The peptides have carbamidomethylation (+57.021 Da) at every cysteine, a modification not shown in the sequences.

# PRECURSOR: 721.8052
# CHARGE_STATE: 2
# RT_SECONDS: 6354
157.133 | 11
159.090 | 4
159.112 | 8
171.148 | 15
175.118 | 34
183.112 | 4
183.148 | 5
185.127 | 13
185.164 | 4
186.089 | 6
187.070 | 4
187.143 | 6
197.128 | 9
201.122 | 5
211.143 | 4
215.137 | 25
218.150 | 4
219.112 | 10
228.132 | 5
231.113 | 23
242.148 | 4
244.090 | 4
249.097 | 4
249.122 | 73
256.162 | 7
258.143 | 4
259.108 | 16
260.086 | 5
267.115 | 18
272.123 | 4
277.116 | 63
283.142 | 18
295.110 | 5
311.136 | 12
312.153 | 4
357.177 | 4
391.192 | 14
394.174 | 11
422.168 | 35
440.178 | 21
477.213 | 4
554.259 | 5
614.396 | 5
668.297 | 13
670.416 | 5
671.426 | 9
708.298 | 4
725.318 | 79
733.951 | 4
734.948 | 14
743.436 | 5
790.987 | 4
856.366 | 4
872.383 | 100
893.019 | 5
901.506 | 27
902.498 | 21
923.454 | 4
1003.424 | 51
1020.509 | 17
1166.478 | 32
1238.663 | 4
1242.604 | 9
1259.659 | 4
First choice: EFYMFGNYSER (99%)
Calculated mass: 1441.5973 Da
Error: -1.0 ppm
Share of listed intensity explained: 62%
Bond coverage: 8 of 10
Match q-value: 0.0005
Neutral mass: 1441.596 Da
Order not fixed by the main ion series: E1-F2, S9-E10
Explained peaks: 872.38 y(7)+; 725.32 y(6)+; 249.12 a(2)+; 277.12 b(2)+; 1003.42 y(8)+; 422.17 b(3)-H2O+; 175.12 y(1)+; 1166.48 y(9)+; 440.18 b(3)+; 283.14 FY-CO internal; 267.12 YM-CO internal; 259.11 b(2)-H2O+; 391.19 y(3)+; 668.30 y(5)+; 311.14 FY internal; 295.11 YM internal; 554.26 y(4)+

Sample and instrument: Protein cleavage by trypsin. MS instrument: Q Exactive | fragmentation: HCD.